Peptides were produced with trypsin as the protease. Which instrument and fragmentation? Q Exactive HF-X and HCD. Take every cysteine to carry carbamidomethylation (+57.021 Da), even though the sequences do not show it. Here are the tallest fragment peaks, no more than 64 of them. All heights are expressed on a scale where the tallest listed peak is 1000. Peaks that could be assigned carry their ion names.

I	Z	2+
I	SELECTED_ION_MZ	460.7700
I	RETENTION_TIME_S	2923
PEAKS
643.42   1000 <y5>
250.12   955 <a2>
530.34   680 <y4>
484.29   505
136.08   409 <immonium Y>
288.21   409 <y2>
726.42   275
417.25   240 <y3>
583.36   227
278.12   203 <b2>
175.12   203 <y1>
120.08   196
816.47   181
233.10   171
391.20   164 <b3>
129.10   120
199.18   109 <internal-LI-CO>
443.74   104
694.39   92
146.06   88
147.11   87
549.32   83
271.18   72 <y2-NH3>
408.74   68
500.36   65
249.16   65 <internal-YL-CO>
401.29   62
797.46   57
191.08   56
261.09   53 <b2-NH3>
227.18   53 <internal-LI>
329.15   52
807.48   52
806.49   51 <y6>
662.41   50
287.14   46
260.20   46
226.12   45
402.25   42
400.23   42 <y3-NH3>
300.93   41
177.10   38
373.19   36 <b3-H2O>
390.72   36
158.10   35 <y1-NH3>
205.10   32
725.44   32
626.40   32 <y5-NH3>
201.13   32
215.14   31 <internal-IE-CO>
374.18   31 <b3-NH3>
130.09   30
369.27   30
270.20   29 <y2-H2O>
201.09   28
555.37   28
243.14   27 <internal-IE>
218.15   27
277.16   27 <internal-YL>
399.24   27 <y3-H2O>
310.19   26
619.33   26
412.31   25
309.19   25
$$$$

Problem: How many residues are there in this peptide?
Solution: 7 residues long.

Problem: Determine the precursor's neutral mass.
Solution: 919.525 Da. Working: subtract the proton mass 1.00728 from the m/z, then multiply by 2.

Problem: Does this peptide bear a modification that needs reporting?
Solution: No, none to report.

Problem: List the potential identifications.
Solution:
1. NYLIELR (confidence 0.99)

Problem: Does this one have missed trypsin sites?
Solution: The peptide contains none.